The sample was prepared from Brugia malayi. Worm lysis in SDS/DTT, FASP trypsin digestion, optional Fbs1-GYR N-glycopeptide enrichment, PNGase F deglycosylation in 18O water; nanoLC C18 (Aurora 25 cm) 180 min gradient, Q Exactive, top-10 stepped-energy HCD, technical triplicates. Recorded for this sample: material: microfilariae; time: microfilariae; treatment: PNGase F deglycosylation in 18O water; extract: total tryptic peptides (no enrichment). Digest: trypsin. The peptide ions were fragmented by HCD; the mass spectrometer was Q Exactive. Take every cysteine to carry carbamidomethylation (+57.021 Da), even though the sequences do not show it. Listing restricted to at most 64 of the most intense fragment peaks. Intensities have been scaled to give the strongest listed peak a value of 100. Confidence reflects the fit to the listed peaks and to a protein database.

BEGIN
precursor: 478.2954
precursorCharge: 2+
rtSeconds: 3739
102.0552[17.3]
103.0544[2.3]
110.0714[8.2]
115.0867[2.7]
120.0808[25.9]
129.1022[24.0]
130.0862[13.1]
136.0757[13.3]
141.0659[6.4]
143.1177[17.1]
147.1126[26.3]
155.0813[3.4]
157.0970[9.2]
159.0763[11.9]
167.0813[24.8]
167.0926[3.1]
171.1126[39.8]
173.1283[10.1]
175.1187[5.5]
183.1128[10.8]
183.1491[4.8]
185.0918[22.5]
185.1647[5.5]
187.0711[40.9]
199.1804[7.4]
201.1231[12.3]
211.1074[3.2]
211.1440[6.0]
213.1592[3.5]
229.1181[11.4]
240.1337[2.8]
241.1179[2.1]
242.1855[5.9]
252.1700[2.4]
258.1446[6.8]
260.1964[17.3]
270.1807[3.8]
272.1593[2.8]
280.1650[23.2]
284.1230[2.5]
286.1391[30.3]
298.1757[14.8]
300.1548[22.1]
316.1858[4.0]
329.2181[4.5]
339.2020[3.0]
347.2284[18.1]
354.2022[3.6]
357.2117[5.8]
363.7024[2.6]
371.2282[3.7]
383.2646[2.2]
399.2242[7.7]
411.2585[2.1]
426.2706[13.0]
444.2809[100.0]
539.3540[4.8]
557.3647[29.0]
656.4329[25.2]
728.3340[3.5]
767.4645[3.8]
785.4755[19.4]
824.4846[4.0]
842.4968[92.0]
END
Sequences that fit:
1. IGEVLPSLK - 99%
Calculated mass: 954.5750 Da | Intensity explained: 86% | Bonds covered: 8 of 8 | From protein: Probable U2 small nuclear ribonucleoprotein A' (bma-mog-2, A0A0K0IZD7) | Protein positions: 83-91 | Organism: Brugia malayi | Precursor neutral mass: 954.576 Da | Termini: one end was not made by the enzyme
Fragment ions: y1 (147.1126), y2 (260.1964), y3 (347.2284), y4 (444.2809), y5 (557.3647), y6 (656.4329), y7 (785.4755), y8 (842.4968), b2 (171.1126), b3 (300.1548), b4 (399.2242), y1-H2O (129.1022), y1-NH3 (130.0862), y2-H2O (242.1855), y3-H2O (329.2181), y4-H2O (426.2706), y5-H2O (539.3540), y5-H2O²⁺ (270.1807), y7-H2O (767.4645), y8-H2O (824.4846), a2 (143.1177), a3 (272.1593), a4 (371.2282), int PS-CO (157.0970), int GE-CO (159.0763), int PS-H2O (167.0813), int SL-CO (173.1283), int SL-H2O (183.1128), int LP-CO (183.1491), int PS (185.0918), int VL-CO (185.1647), int GE (187.0711), int SL (201.1231), int EV-H2O (211.1074), int LP (211.1440), int VL (213.1592), int EV (229.1181), int LPS-H2O (280.1650), int GEV (286.1391), int LPS (298.1757), int LPSL (411.2585), Imm-E (102.0552)